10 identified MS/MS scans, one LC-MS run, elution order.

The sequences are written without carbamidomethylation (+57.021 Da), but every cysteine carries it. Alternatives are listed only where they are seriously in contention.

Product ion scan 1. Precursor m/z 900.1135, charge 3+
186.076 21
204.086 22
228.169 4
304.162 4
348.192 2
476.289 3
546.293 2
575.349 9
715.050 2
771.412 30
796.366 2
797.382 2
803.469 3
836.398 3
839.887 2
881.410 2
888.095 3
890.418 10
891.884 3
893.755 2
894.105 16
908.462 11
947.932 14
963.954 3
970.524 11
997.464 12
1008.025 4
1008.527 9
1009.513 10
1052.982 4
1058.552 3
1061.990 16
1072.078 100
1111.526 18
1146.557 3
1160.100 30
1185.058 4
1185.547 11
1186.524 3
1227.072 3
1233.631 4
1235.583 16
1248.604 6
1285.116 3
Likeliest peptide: KVTFVEVDTSNETTHTHPQGGSIGR selected as M+1
ID confidence: 99%
Next best: none close
Share of listed intensity explained: 46%; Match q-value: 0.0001
Assignments: 228.17 -> b2; 348.19 -> internal VTF; 476.29 -> b4; 546.29 -> y6; 575.35 -> b5; 771.41 -> y8; 803.47 -> b7; 836.40 -> b15-NH3++; 839.89 -> y16++; 881.41 -> y17-H2O++; 890.42 -> y17++; 894.11 -> p-NH3+++; 908.46 -> y9; 947.93 -> y18++; 963.95 -> b17++; 997.46 -> y19++; 1009.51 -> y10; 1052.98 -> y20-H2O++; 1061.99 -> y20++; 1111.53 -> y21++; 1146.56 -> y11; 1185.06 -> y22++; 1227.07 -> y23-NH3++; 1235.58 -> y23++; 1285.12 -> y24++

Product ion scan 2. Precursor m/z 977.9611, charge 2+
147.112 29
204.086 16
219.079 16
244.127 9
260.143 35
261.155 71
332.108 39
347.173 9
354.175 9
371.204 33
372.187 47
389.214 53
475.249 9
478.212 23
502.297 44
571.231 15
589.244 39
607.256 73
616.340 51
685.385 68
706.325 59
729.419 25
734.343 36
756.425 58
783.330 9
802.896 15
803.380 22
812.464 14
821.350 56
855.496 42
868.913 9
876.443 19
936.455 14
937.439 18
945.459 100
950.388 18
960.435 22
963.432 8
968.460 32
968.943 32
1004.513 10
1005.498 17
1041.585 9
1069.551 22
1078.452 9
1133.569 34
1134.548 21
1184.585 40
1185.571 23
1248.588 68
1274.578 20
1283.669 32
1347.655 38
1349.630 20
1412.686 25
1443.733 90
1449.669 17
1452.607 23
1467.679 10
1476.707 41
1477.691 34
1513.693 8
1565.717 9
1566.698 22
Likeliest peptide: MSMKEVDEQM[Oxidation]LNIQNK selected as M+1
ID confidence: 99%
Next best: none close
Share of listed intensity explained: 63%; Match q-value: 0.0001
Assignments: 147.11 -> y1; 219.08 -> b2; 244.13 -> y2-NH3; 260.14 -> internal MK; 261.16 -> y2; 332.11 -> b3-H2O; 347.17 -> internal SMK; 371.20 -> y3-H2O; 372.19 -> y3-NH3; 389.21 -> y3; 478.21 -> b4; 502.30 -> y4; 589.24 -> b5-H2O; 607.26 -> b5; 616.34 -> y5; 706.33 -> b6; 729.42 -> y6; 802.90 -> y13++; 812.46 -> y7-CH4SO; 821.35 -> b7; 945.46 -> p-CH4SO++; 950.39 -> b8; 968.46 -> p-H2O++; 968.94 -> p-NH3++; 1004.51 -> y8; 1078.45 -> b9; 1133.57 -> y9; 1184.59 -> y10-CH4SO; 1248.59 -> y10; 1274.58 -> b11-CH4SO; 1347.66 -> y11; 1452.61 -> b12; 1476.71 -> y12; 1565.72 -> b13

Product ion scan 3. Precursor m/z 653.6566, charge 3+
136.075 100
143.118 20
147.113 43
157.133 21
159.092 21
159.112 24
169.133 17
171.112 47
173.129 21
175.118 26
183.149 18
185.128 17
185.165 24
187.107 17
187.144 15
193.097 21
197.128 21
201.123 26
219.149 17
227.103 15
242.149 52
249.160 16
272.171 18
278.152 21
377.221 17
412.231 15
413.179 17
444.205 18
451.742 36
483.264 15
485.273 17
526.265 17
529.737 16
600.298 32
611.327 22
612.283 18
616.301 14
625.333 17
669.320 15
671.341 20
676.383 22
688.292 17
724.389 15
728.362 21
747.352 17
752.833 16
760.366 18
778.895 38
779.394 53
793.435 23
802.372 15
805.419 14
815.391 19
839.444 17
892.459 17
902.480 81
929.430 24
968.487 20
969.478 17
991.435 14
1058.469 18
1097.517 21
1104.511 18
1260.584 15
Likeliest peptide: LGALVDEYEEDIQAHQK selected as M+1
ID confidence: 99%
Next best: none close
Share of listed intensity explained: 28%; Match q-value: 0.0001
Assignments: 136.08 -> imm(Y); 143.12 -> a2; 147.11 -> y1; 171.11 -> b2; 242.15 -> b3; 412.23 -> y3; 483.26 -> y4; 611.33 -> y5; 752.83 -> y12++; 802.37 -> y13++; 839.44 -> y7; 968.49 -> y8; 1097.52 -> y9; 1260.58 -> y10

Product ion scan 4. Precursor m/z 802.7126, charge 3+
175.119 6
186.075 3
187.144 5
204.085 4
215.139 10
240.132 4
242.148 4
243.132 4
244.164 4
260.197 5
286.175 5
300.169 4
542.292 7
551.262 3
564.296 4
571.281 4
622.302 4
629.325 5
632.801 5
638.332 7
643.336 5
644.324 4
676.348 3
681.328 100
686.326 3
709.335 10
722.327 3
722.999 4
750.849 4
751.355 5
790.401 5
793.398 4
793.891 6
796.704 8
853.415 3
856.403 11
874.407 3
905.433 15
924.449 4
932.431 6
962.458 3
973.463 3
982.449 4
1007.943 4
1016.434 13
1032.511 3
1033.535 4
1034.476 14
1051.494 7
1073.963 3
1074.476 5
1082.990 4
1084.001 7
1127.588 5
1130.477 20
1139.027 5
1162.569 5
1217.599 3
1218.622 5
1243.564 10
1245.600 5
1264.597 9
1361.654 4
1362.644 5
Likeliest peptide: KGEQVTFDEKLNCFSACMLK selected as M+1
ID confidence: 99%
Next best: none close
Share of listed intensity explained: 39%; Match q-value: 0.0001
Assignments: 260.20 -> y2; 542.29 -> b5; 551.26 -> y4; 622.30 -> y5; 629.33 -> b11-H2O++; 638.33 -> b11++; 643.34 -> b6; 686.33 -> y11++; 709.34 -> y6; 750.85 -> y12++; 751.36 -> y12++ isotope; 790.40 -> b7; 796.70 -> p-NH3+++; 856.40 -> y7; 905.43 -> b8; 932.43 -> y15++; 973.46 -> y16-NH3++; 1007.94 -> b17++; 1016.43 -> y8; 1034.48 -> b9; 1130.48 -> y9; 1139.03 -> y19++; 1162.57 -> b10; 1243.56 -> y10

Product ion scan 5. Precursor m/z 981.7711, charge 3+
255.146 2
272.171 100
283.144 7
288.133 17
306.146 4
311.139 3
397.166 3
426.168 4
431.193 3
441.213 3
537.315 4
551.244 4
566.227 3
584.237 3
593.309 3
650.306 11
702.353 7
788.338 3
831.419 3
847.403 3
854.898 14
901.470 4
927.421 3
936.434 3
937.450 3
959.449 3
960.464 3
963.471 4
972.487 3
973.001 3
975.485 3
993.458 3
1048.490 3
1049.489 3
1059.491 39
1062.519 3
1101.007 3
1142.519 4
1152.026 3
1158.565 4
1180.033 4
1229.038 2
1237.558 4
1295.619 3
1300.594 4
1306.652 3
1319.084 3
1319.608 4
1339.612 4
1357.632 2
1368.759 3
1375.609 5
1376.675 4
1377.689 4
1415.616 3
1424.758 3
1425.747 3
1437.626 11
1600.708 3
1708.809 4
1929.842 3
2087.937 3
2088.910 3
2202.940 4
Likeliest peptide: GTFYDGTSQNYPGVCHVPMEPAFDPR selected as M+1
ID confidence: 90%
Next best: none close
Share of listed intensity explained: 73%; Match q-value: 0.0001
Assignments: 255.15 -> y2-NH3; 272.17 -> y2; 283.14 -> internal FY-CO; 288.13 -> b3-H2O; 306.15 -> b3; 311.14 -> internal FY; 397.17 -> internal VCH; 426.17 -> internal FYD; 431.19 -> internal TSQN; 551.24 -> internal PGVCH; 566.23 -> b5-H2O; 584.24 -> b5; 650.31 -> internal PGVCHV; 702.35 -> y6; 854.90 -> y15++; 927.42 -> y16-H2O++; 936.43 -> y16++; 993.46 -> y17++; 1048.49 -> y18-H2O++; 1059.49 -> y9; 1101.01 -> y19++; 1142.52 -> y20-H2O++; 1158.57 -> y10; 1180.03 -> y21++; 1229.04 -> y22-NH3++; 1237.56 -> y22++; 1295.62 -> y11; 1319.08 -> y23++; 1375.61 -> b25-H2O++; 1437.63 -> y12-H2O; 1708.81 -> y15

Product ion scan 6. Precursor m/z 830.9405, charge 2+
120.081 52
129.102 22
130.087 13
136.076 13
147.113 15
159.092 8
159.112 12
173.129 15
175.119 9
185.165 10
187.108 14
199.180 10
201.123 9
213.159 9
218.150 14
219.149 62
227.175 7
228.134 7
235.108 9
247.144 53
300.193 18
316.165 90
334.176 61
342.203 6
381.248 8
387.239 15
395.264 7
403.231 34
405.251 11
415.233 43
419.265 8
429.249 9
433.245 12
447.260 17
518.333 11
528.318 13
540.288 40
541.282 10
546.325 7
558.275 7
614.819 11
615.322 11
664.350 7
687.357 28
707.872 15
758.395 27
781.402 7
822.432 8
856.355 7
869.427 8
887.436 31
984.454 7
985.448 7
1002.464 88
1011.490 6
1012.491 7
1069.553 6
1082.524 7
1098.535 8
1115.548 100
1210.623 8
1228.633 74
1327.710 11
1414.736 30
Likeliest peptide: VFSVLLDEAFHGQAK
ID confidence: 99%
Next best: none close
Share of listed intensity explained: 88%; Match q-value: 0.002
Assignments: 120.08 -> imm(F); 129.10 -> y1-H2O; 130.09 -> y1-NH3; 147.11 -> y1; 159.11 -> internal SV-CO; 185.17 -> internal VL-CO; 187.11 -> internal SV; 199.18 -> internal LL-CO; 201.12 -> y2-NH3; 213.16 -> internal VL; 218.15 -> y2; 219.15 -> a2; 227.18 -> internal LL; 235.11 -> internal FS; 247.14 -> b2; 300.19 -> internal SVL; 316.17 -> b3-H2O; 334.18 -> b3; 342.20 -> internal LLD; 403.23 -> y4; 405.25 -> a4; 415.23 -> b4-H2O; 433.25 -> b4; 447.26 -> internal FSVL; 518.33 -> a5; 528.32 -> b5-H2O; 540.29 -> y5; 546.33 -> b5; 558.28 -> y10++; 614.82 -> y11++; 615.32 -> y11++ isotope; 664.35 -> y12++; 687.36 -> y6; 707.87 -> y13++; 758.40 -> y7; 781.40 -> y14++; 822.43 -> p-NH3++; 869.43 -> y8-H2O; 887.44 -> y8; 984.45 -> y9-H2O; 1002.46 -> y9; 1115.55 -> y10; 1210.62 -> y11-H2O; 1228.63 -> y11; 1327.71 -> y12; 1414.74 -> y13

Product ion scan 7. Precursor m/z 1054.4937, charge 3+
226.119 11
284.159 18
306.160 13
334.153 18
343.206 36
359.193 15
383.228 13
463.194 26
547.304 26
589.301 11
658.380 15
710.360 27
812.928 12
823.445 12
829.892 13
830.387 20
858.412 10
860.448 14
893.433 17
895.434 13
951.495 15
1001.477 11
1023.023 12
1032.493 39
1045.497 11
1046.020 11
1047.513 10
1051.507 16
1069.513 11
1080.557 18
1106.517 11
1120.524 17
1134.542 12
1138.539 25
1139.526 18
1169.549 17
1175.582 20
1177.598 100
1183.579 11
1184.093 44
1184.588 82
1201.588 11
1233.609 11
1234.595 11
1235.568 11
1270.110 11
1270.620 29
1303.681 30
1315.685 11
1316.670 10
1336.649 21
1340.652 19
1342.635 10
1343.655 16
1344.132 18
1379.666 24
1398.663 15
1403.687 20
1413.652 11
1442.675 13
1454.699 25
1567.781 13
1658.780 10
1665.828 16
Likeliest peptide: FWEVISEEHGIDQSGIYHGDSDLQLER selected as M+2
ID confidence: 90%
Next best: none close
Share of listed intensity explained: 14%; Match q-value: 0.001
Assignments: 306.16 -> a2; 334.15 -> b2; 463.19 -> b3; 658.38 -> y5; 860.45 -> y7; 1032.49 -> y9; 1139.53 -> b9-H2O; 1169.55 -> y10; 1413.65 -> y25++

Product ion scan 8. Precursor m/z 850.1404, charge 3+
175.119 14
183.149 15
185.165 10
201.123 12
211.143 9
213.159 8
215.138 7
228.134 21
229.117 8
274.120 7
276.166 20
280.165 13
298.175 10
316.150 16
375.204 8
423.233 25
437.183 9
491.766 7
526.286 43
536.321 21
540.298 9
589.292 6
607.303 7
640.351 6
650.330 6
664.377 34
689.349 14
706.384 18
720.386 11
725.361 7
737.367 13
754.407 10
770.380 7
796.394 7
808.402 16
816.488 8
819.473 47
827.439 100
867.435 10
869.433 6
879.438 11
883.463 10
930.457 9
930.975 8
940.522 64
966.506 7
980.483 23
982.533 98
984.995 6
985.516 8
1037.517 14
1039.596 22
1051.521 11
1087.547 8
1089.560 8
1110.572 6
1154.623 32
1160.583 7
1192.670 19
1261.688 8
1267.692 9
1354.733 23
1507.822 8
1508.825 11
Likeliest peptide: VIVEHQIYPISLDVLYQIFTR selected as M+2
ID confidence: 99%
Next best: none close
Share of listed intensity explained: 72%; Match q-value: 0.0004
Assignments: 175.12 -> y1; 183.15 -> internal PI-CO; 185.17 -> a2; 201.12 -> internal IS; 211.14 -> internal PI; 213.16 -> b2; 229.12 -> internal VE; 276.17 -> y2; 280.17 -> internal PIS-H2O; 298.18 -> internal PIS; 316.15 -> internal SLD; 423.23 -> y3; 491.77 -> b8++; 526.29 -> internal PISLD; 536.32 -> y4; 540.30 -> b9++; 640.35 -> b11++; 664.38 -> y5; 689.35 -> b6-NH3; 706.38 -> b6; 754.41 -> b13++; 819.47 -> b7; 827.44 -> y6; 940.52 -> y7; 982.53 -> b8; 1039.60 -> y8; 1154.62 -> y9; 1192.67 -> b10; 1261.69 -> b11-H2O; 1267.69 -> y10; 1354.73 -> y11; 1507.82 -> b13; 1508.83 -> b13 isotope

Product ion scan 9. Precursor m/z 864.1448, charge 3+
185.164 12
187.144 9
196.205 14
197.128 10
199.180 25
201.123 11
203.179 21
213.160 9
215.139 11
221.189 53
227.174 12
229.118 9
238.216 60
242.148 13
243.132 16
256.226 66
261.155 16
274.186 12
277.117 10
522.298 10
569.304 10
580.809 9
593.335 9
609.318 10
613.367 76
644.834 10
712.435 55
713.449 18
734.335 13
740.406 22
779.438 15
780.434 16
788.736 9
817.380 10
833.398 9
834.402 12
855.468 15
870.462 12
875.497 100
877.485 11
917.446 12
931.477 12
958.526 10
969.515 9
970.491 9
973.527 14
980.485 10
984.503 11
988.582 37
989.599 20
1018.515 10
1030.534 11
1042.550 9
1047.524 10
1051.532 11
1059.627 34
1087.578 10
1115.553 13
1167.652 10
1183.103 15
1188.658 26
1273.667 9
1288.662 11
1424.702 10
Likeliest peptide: FENTELVTLLGALEALYVPLEVR selected as M+1
ID confidence: 99%
Next best: none close
Share of listed intensity explained: 36%; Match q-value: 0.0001
Assignments: 242.15 -> internal LGA; 274.19 -> y2; 277.12 -> b2; 613.37 -> y5; 712.44 -> y6; 734.34 -> b6; 833.40 -> b7; 834.40 -> b7 isotope; 875.50 -> y7; 988.58 -> y8; 1047.52 -> b9; 1059.63 -> y9; 1188.66 -> y10; 1288.66 -> b12

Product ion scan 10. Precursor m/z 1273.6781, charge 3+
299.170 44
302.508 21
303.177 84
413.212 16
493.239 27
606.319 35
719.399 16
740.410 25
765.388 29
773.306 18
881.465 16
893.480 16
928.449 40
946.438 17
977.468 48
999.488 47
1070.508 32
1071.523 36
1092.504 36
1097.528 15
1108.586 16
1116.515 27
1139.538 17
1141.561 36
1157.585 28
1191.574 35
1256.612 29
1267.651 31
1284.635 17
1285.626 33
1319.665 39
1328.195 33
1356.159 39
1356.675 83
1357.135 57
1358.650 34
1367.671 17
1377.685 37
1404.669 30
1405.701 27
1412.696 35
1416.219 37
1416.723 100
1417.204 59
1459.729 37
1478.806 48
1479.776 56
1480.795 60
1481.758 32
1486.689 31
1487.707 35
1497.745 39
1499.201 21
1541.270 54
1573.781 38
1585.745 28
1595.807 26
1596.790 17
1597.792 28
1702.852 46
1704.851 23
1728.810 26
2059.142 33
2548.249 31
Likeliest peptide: QVANPLLSGLLYPGLQALDEEYLKVDAQFGGVDQR selected as M+2
ID confidence: 85%
Next best: none close
Share of listed intensity explained: 31%; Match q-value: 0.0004
Assignments: 299.17 -> b3; 303.18 -> y2; 413.21 -> b4; 493.24 -> b5-NH3; 606.32 -> b6-NH3; 719.40 -> b7-NH3; 977.47 -> y9; 1092.50 -> y10; 1191.57 -> y11; 1319.67 -> y12; 1356.16 -> y24++; 1412.70 -> y25++; 1497.75 -> y27++; 1541.27 -> y28++; 1595.81 -> y14; 1597.79 -> y29++; 1702.85 -> y31++; 2548.25 -> y23

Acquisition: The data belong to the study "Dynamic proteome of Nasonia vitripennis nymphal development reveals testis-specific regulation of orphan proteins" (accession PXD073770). Sample species: Nasonia vitripennis. Enzyme used for proteolysis: trypsin. The mass spectrometer was Q Exactive HF.